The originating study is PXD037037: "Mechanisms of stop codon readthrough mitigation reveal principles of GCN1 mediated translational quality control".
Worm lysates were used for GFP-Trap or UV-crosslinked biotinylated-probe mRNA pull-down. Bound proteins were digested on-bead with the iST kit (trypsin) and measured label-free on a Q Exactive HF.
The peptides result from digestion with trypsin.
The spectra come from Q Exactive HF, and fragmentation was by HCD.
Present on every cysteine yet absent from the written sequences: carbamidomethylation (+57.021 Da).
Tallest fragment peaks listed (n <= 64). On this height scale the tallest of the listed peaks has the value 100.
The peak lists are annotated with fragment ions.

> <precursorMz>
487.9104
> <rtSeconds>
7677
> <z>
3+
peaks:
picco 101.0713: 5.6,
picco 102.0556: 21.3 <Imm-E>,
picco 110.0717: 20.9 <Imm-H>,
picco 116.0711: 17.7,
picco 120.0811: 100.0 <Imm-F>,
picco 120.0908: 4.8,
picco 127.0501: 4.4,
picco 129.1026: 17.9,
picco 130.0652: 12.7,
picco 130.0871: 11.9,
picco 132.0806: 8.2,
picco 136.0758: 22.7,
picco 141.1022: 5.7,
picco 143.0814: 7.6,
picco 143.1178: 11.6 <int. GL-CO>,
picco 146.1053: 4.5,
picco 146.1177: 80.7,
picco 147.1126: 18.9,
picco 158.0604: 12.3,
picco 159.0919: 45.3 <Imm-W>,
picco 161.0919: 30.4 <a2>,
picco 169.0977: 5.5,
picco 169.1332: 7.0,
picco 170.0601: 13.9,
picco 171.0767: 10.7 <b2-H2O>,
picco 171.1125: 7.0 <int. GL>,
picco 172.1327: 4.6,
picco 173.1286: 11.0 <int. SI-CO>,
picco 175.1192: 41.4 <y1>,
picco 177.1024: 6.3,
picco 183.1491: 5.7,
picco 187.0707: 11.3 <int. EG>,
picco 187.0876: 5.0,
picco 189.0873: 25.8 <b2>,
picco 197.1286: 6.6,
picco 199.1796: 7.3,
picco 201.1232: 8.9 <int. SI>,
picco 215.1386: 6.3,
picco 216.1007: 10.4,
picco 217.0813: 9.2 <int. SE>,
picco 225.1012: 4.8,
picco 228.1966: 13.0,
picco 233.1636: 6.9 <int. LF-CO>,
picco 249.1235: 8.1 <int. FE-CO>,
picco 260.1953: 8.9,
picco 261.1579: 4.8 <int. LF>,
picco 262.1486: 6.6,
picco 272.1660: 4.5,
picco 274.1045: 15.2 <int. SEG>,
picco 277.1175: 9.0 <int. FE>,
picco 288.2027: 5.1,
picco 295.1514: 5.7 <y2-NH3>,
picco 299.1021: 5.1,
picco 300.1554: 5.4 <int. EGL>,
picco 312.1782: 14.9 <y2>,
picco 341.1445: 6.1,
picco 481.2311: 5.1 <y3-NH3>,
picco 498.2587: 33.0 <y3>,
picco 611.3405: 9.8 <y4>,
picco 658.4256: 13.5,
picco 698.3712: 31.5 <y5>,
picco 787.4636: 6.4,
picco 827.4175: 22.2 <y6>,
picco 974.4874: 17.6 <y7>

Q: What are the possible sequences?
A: TSEGLFESIWHR, secure

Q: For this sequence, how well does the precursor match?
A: Calculated m/z: 487.9089; error: +3.1 ppm.